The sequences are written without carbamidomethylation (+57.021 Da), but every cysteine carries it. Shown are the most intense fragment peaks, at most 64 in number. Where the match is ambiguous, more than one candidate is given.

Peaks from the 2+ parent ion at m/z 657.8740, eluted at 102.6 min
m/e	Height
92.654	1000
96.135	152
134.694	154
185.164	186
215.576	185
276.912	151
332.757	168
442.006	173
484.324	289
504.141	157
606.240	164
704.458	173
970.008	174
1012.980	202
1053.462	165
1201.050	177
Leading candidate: VIFEGGLDPIVR
Match confidence: about even
Lower-ranked matches: none in contention
Fragment annotation: 185.164 a2 | 484.324 y4

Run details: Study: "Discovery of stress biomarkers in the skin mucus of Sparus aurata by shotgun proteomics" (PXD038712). Derived from Sparus aurata. Recorded for this sample: material: skin mucus; treatment: hypoxia. The protein sample was treated with trypsin for digestion. The instrument used was Q Exactive.